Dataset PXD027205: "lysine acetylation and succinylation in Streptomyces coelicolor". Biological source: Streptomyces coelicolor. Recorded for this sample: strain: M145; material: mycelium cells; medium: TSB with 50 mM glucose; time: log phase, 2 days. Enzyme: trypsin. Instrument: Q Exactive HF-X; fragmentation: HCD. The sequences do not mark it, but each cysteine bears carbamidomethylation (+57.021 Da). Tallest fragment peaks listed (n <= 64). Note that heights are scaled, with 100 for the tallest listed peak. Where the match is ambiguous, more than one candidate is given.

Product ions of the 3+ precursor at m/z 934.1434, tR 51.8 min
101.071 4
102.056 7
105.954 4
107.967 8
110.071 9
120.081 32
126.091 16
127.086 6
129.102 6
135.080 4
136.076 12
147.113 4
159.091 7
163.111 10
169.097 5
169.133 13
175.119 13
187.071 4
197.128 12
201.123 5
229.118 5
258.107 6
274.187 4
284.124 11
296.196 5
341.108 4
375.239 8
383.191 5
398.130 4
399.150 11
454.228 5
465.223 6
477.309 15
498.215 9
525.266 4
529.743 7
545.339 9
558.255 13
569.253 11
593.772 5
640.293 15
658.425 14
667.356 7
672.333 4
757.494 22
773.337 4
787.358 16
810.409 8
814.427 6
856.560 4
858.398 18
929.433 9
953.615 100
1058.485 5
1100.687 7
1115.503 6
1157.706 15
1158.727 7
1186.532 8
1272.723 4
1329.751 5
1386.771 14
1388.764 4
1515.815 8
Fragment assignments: 175.119 (y1), 274.187 (y2), 375.239 (y3), 545.339 (y4), 658.425 (y5), 757.494 (y6), 856.560 (y7), 953.615 (y8), 477.309 (y8^2), 1100.687 (y9), 1157.706 (y10), 1272.723 (y11), 1329.751 (y12), 1386.771 (y13), 1515.815 (y14), 284.124 (b3), 399.150 (b4), 498.215 (b5), 569.253 (b6), 640.293 (b7), 787.358 (b8), 858.398 (b9), 929.433 (b10), 1058.485 (b11), 1115.503 (b12), 1186.532 (b13), 169.097 (internal PA), 169.133 (internal PV-CO), 187.071 (internal AD), 197.128 (internal PV), 201.123 (internal TV), 229.118 (internal VE), 258.107 (internal AEG), 296.196 (internal PVV), 383.191 (internal PADV), 454.228 (internal PADVA), 525.266 (internal PADVAA), 102.056 (immonium E), 120.081 (immonium F), 126.091 (immonium K(ac)-NH3)
Candidates, best first:
#1 DPADVAAFAAEGAVEGGDGFPVVLK(ac)TVR - confident, 98%
PTMs: acetylation on K25
Chemical formula: C125H194N32O41
Theoretical neutral mass: 2799.4079 Da
Backbone bonds with an ion: 25 of 27
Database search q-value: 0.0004
Protein match: N5-carboxyaminoimidazole ribonucleotide synthase (purK, Q8CJX8)
Taxon: Streptomyces coelicolor
Neutral mass: 2799.408 Da
Residues whose order the peaks leave open: D1-A3